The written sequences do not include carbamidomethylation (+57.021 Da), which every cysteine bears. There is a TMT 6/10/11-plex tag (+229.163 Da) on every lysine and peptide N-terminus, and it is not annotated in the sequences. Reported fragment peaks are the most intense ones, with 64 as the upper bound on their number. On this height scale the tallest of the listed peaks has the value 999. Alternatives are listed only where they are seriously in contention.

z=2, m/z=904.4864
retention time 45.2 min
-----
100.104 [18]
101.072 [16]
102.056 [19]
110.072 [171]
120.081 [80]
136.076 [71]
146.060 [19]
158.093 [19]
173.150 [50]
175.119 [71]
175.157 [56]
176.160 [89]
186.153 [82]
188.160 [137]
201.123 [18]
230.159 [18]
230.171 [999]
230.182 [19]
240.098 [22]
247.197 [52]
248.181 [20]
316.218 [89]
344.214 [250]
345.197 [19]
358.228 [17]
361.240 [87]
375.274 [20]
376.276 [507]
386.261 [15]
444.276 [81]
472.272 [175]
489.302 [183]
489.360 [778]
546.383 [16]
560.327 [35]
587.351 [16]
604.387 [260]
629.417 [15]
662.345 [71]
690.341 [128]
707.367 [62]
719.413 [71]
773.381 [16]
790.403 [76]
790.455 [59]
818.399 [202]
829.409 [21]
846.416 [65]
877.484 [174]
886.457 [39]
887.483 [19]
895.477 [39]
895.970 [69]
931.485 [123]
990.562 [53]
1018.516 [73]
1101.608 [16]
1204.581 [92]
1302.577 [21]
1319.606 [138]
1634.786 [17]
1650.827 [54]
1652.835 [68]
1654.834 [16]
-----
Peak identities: 376.276 is y1+ +K | 489.360 is y2+ +L | 604.387 is y3+ +D | 719.413 is y4+ +D | 790.455 is y5+ +A | 877.484 is y6+ +S | 990.562 is y7+ +L | 344.214 is b1+ +N | 472.272 is b2+ +Q | 690.341 is b3+ +W[Dioxidation] | 818.399 is b4+ +Q | 931.485 is b5+ +L | 1018.516 is b6+ +S | 1204.581 is b8+ +AD | 1319.606 is b9+ +D | 1101.608 is y8-NH3+ | 1302.577 is b9-NH3+ | 316.218 is a1+ | 444.276 is a2+ | 662.345 is a3+ | 790.403 is a4+ | 895.477 is p-H2O++ | 895.970 is p-NH3++ | 201.123 is internal LS | 101.072 is immonium Q | 230.171 is cleaved tag
Sequences that fit:
  NQW[Dioxidation]QLSADDLK [90%]
PTMs: dioxidation on W3
Cleavages seen: 10 of 10
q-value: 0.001
Precursor neutral mass: 1806.958 Da
Residues whose order the peaks leave open: none

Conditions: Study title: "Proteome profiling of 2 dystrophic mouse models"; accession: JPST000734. Sample species: Mus musculus. The sample: strain: C57BL/6 background; material: tibialis anterior muscle; health: mixed: healthy and Duchenne muscular dystrophy models; multiplexed genotypes: wild type, mdx, mdx52 (3 mice each); fraction: IEF fraction 33. Peptides were produced with trypsin as the protease. Data were collected with HCD fragmentation on Q Exactive.